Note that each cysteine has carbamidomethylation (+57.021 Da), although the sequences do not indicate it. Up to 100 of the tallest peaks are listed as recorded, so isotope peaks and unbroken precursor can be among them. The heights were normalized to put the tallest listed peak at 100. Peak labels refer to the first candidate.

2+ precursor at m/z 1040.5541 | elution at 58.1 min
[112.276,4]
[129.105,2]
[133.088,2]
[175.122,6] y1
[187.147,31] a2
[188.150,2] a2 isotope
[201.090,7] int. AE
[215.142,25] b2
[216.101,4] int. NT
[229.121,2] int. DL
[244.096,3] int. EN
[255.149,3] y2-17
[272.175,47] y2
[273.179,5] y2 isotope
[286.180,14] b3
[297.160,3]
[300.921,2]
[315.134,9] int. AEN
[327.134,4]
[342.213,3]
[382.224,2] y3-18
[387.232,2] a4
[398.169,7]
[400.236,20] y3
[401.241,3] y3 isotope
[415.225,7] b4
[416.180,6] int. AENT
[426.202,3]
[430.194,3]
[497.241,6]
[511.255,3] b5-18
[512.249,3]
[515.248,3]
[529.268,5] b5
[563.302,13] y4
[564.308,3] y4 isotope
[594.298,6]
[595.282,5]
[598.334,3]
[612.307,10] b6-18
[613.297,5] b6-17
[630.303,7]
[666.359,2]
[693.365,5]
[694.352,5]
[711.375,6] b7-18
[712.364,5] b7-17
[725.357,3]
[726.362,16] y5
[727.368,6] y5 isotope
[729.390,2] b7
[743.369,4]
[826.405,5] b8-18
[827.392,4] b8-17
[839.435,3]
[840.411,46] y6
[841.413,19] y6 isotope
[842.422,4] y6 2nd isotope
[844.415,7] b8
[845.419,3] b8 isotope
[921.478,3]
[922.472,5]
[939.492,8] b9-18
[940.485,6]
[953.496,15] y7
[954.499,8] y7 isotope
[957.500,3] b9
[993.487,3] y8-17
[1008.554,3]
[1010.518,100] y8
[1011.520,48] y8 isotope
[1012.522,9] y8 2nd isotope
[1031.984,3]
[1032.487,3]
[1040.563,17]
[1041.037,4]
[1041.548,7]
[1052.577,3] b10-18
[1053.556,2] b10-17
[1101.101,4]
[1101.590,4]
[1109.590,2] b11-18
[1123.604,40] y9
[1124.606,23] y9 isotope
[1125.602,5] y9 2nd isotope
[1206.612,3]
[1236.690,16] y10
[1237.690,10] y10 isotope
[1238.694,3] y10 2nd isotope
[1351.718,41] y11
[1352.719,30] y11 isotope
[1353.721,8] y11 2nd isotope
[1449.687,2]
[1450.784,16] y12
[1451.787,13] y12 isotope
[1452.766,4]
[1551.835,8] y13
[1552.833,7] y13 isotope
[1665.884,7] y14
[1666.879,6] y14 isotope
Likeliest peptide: TIAENTVDLLGINYYQPR
Probability: 99%
Elemental formula: C93H146N24O30; Source protein: Glycoside hydrolase family 1 protein (RAK27_00820, A0AAW9JNN0); Protein positions: 285-302; Order not fixed by the main ion series: T1-I2

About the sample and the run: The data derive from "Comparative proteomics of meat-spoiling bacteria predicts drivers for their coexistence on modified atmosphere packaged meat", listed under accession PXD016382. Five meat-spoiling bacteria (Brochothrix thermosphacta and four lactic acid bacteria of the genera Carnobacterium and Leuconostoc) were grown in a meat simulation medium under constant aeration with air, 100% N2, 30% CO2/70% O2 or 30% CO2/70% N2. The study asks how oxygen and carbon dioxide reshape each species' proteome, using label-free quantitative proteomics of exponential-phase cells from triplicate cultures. Experimental condition: material: bacterial cells; medium: meat simulation medium; time: exponential growth phase. Protease used: trypsin. Peptides were fragmented with HCD and the spectra were recorded on Q Exactive HF-X.